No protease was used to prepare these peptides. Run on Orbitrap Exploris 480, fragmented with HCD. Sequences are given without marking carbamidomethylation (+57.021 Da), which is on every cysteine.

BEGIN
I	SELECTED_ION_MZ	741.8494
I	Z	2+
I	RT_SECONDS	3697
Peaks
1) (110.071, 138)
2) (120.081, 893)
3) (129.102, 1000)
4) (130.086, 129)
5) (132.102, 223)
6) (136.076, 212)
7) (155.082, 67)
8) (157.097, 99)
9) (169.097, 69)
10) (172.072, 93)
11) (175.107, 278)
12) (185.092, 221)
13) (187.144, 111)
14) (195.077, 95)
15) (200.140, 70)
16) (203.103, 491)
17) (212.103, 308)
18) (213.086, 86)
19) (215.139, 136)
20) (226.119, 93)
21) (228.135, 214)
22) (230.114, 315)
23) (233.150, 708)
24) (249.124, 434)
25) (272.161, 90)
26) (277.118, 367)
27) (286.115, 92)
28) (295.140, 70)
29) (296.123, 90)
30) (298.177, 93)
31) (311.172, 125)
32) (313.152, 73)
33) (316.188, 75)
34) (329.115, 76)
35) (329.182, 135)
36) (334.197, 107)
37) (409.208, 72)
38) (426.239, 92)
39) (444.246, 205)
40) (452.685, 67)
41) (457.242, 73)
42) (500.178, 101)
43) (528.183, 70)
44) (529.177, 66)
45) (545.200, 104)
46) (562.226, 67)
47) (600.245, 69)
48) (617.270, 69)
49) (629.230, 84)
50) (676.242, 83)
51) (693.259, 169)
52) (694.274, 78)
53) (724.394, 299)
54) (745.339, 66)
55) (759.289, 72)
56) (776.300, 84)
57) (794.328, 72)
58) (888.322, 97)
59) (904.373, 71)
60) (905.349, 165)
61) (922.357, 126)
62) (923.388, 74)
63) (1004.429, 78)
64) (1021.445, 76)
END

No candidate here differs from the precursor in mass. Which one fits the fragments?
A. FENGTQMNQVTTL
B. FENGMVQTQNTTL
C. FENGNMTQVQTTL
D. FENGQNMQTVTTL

Choice C (FENGNMTQVQTTL). Tally of matched b and y ions: 5 for A, 4 for B, 7 for C and 4 for D.

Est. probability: 99%
Peak labels: 132.102 -> y1 +L, 233.150 -> y2 +T, 334.197 -> y3 +T, 277.118 -> b2 +FE, 562.226 -> b5 +NGN, 693.259 -> b6 +M, 1021.445 -> b9 +TQV, 215.139 -> y2-H2O, 316.188 -> y3-H2O, 444.246 -> y4-H2O, 545.200 -> b5-NH3, 676.242 -> b6-NH3, 776.300 -> b7-H2O, 905.349 -> b8-NH3, 249.124 -> a2, 286.115 -> internal NGN, 311.172 -> internal TQV-H2O, 329.182 -> internal TQV, 457.242 -> internal TQVQ, 120.081 -> imm F